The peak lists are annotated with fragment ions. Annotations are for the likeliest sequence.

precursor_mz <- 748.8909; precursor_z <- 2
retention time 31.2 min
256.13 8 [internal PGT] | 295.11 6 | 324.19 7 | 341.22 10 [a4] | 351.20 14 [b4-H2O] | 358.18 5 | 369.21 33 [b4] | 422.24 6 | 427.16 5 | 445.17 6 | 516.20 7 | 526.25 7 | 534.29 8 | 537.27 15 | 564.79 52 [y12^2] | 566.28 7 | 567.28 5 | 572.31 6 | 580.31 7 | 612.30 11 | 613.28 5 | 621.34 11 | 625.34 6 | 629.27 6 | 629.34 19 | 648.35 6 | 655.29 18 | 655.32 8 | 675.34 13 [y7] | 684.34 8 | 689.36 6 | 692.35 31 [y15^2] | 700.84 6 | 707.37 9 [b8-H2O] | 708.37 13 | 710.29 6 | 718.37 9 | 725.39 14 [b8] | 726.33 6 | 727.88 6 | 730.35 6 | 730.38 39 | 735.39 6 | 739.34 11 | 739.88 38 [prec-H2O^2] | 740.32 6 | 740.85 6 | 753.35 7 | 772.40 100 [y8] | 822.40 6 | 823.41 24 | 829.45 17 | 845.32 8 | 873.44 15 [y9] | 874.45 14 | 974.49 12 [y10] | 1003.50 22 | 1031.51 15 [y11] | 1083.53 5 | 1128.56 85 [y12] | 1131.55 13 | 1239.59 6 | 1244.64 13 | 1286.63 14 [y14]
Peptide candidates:
- LPGTPGTTPPAASSSR, secure, 99%
PTMs: none; Elemental formula: C63H105N19O23; Cleavages seen: 8 of 15; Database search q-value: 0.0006; Source protein: Dystrophia myotonica WD repeat-containing protein (DMWD, Q09019); Position in protein: 462-477; Species: Homo sapiens; Neutral mass: 1495.767 Da; Order not shown by the fragments: G3-T4, P10-R16

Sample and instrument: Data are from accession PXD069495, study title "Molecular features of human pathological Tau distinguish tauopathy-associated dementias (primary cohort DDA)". Species: Homo sapiens. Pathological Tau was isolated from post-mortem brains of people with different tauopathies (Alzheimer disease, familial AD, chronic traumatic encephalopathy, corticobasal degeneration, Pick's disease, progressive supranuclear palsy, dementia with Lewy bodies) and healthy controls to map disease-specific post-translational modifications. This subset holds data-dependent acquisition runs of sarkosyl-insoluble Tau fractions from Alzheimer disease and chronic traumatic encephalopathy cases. Recorded for this sample: material: cerebral cortex; clinical group: Alzheimer disease; extract: sarkosyl-insoluble fraction. Protease used: trypsin. Instrument = timsTOF Pro.